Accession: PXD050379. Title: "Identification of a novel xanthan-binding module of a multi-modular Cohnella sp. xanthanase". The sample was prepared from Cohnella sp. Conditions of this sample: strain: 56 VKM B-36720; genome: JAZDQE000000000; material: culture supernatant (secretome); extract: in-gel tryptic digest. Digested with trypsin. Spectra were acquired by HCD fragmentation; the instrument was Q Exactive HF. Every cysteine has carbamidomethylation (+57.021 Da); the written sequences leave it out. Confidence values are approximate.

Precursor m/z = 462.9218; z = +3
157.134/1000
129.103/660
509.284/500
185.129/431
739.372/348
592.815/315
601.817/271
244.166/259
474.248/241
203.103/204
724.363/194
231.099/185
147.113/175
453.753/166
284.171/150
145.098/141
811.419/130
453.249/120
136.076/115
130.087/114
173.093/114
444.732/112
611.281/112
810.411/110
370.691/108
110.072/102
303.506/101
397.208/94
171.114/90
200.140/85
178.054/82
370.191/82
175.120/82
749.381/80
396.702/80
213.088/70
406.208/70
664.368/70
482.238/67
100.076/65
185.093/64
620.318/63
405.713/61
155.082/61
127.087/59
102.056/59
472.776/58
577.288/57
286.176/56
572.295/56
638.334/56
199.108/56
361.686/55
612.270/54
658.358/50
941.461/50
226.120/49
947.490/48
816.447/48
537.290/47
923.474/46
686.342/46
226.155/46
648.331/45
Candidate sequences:
* AIEEKDVTKEPK: near certain, 99%
Formula: C60H103N15O22
Calculated monoisotopic mass: 1385.7402 Da
Mass error: +2.4 ppm
Intensity explained: 42%
Bonds covered: 8 of 11
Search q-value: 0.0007
Protein: Ubiquinol-cytochrome c reductase iron-sulfur subunit (KB449_11080, A0ABT6TFA3)
Neutral mass: 1385.744 Da
Residues the ladder does not order: V7-E10
What each peak is:
157.134/1000 <a2>
129.103/660 <y1-18>
509.284/500 <?>
185.129/431 <b2>
739.372/348 <?>
592.815/315 <y10-18^2>
601.817/271 <y10^2>
244.166/259 <y2>
474.248/241 <?>
203.103/204 <?>
724.363/194 <?>
231.099/185 <?>
147.113/175 <y1>
453.753/166 <?>
284.171/150 <?>
145.098/141 <?>
811.419/130 <?>
453.249/120 <?>
136.076/115 <?>
130.087/114 <y1-17>
173.093/114 <?>
444.732/112 <?>
611.281/112 <?>
810.411/110 <?>
370.691/108 <?>
110.072/102 <?>
303.506/101 <?>
397.208/94 <?>
171.114/90 <?>
200.140/85 <?>
178.054/82 <?>
370.191/82 <?>
175.120/82 <?>
749.381/80 <?>
396.702/80 <?>
213.088/70 <?>
406.208/70 <?>
664.368/70 <?>
482.238/67 <?>
100.076/65 <?>
185.093/64 <?>
620.318/63 <?>
405.713/61 <?>
155.082/61 <?>
127.087/59 <?>
102.056/59 <imm. E>
472.776/58 <y8^2>
577.288/57 <?>
286.176/56 <a3>
572.295/56 <b10^2>
638.334/56 <?>
199.108/56 <?>
361.686/55 <?>
612.270/54 <?>
658.358/50 <y11^2>
941.461/50 <?>
226.120/49 <?>
947.490/48 <?>
816.447/48 <y7>
537.290/47 <y9^2>
923.474/46 <?>
686.342/46 <b6>
226.155/46 <y2-18>
648.331/45 <?>